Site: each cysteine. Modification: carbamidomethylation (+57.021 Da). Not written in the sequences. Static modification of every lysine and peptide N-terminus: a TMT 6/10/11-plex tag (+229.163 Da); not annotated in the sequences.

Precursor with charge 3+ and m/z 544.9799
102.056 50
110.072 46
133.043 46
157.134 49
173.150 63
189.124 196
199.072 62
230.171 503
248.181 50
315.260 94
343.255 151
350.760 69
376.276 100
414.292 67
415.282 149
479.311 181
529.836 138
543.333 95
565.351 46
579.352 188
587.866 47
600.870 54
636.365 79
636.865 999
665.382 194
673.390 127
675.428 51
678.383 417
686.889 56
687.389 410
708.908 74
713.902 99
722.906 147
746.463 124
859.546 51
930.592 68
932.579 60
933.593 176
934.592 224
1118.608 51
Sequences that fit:
* LKEQEADTALG - 99%
PTMs: only the fixed ones | Calculated monoisotopic mass: 1631.9136 Da | Precursor mass error: +2.6 ppm | Source protein: Lipocalin/cytosolic fatty-acid binding domain-containing protein (A0A8C0NNL4) | Taxon: Canis lupus | Measured neutral mass: 1631.918 Da | Stretches of unproven order: E5-A6, L10-G11
Explained peaks:
102.056  imm(E)
189.124  y2
230.171  whole tag
315.260  a1
343.255  b1
350.760  b2^2
415.282  b3^2
479.311  b4^2
579.352  b6^2
636.865  b7^2
678.383  b8-H2O^2
687.389  b8^2
713.902  b9-H2O^2
722.906  b9^2

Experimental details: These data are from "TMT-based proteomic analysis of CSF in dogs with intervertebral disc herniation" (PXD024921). The biological material was derived from Canis lupus familiaris. Sample details: material: cerebrospinal fluid; multiplexed groups: intervertebral disc herniation and healthy control, with pooled internal standard. Proteolysis was carried out with trypsin. The mass spectrometer was Q Exactive Plus.